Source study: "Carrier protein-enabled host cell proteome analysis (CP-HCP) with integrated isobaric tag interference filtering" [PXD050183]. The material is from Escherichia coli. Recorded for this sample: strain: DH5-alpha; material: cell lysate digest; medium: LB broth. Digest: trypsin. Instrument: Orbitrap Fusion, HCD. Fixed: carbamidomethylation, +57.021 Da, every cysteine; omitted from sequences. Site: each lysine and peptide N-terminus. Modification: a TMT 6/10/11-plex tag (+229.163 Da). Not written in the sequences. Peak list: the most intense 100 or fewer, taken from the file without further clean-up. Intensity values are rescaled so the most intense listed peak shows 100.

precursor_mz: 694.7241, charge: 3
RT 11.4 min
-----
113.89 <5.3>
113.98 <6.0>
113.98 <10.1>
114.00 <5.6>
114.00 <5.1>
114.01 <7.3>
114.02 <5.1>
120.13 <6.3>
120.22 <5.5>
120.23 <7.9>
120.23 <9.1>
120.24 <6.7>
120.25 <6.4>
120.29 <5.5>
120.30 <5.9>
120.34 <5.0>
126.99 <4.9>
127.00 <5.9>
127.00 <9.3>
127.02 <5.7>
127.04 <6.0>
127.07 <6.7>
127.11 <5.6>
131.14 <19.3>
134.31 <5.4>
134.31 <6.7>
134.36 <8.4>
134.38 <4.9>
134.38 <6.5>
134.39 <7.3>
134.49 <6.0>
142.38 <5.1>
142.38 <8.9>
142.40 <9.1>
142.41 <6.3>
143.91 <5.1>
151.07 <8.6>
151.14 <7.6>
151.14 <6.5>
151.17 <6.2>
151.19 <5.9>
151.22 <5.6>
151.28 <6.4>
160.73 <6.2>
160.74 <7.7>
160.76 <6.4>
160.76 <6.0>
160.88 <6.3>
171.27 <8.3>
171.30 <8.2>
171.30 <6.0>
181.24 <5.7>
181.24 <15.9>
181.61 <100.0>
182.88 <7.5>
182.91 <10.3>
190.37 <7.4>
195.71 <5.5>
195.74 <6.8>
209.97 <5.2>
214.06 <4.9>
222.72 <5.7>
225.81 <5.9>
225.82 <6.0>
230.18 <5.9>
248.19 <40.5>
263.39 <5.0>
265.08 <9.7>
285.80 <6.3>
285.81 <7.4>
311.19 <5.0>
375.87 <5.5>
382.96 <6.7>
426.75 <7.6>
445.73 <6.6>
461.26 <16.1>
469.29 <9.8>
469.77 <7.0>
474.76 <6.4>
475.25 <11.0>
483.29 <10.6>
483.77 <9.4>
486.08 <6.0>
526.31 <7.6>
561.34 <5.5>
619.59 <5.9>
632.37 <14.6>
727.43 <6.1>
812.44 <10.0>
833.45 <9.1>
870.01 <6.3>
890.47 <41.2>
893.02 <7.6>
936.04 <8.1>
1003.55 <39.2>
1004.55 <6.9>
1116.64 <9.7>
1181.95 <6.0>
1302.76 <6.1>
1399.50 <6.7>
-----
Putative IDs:
* NPSISTHLLGSNASSVIR [0.90]
Mods: only the fixed ones
Formula: C86[13C]4H153N26[15N]O29
Calculated mass: 2081.1432 Da
Share of listed intensity explained: 21%
Observed mass: 2081.150 Da
Order not fixed by the main ion series: N1-H7, S11-N12, S14-R18
Annotated peaks: y9 (890.47); y10 (1003.55); reporter (131.14); y6 (632.37); b7-NH3++ (475.25); b6-NH3 (812.44); y11 (1116.64); b7++ (483.77); y8 (833.45); y10 M+1 (1004.55); y9++ (445.73); b7-H2O++ (474.76); y5 (561.34)